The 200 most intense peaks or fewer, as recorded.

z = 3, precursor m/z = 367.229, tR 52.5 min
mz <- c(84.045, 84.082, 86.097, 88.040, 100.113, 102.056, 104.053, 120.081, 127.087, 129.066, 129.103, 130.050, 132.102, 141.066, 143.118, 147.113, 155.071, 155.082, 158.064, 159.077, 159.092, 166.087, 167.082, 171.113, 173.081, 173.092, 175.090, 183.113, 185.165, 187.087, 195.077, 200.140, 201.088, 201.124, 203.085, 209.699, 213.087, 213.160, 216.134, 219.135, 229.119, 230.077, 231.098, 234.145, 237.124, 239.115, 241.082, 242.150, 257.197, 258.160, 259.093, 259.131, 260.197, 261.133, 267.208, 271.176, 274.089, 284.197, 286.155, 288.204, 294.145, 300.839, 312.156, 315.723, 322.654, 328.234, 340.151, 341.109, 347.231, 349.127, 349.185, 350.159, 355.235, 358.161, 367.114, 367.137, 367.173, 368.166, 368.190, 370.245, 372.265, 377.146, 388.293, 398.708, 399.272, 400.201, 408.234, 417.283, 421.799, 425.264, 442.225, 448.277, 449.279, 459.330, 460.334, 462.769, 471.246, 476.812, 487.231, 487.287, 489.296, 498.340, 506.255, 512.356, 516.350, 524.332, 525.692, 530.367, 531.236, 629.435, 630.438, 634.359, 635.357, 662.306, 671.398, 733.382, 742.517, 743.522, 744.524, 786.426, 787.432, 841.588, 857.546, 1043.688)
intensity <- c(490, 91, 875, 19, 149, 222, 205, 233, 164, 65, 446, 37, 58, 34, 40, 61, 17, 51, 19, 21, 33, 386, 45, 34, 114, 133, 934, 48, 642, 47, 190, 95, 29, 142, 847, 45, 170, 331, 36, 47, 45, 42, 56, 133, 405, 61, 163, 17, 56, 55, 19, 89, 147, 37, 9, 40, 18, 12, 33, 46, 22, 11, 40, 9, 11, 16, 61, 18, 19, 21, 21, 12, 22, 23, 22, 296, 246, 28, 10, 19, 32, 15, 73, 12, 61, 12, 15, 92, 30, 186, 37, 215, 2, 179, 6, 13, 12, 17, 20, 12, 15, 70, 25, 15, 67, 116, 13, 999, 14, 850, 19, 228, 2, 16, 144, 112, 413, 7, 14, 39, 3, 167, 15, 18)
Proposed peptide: EEVLVAAKKI, probability 99%
Elemental formula: C50H90N12O15
Calculated mass: 1098.6649 Da
Explained intensity: 35%
Organism: Homo sapiens
Order not shown by the fragments: none
Fragment matches:
- immonium E-H2O, 84.045
- immonium K-NH3, 84.082
- immonium L/I, 86.097
- a1, 102.056
- y1, 132.102
- a2, 231.098
- b2-H2O, 241.082
- int. VAA, 242.150
- b2, 259.093
- y2, 260.197
- int. AAK, 271.176
- int. LVA, 284.197
- int. AKK, 328.234
- b3-H2O, 340.151
- int. LVAA, 355.235
- b3, 358.161
- int. VAAK, 370.245
- y3, 388.293
- int. AAKK, 399.272
- y4, 459.330
- y4 isotope, 460.334
- b4, 471.246
- y9-H2O++, 476.812
- y5, 530.367
- y6, 629.435
- y6 isotope, 630.438
- y7, 742.517
- y7 isotope, 743.522
- y8, 841.588

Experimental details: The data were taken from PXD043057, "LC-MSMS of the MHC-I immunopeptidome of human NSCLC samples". Sample source (organism): Homo sapiens. Sample details: material: lung tumor tissue; clinical group: non-small cell lung carcinoma; extract: MHC class I immunoprecipitation (W6/32), eluted peptides. No protease digestion was performed before the peptides were measured. MS instrument: orbitrap.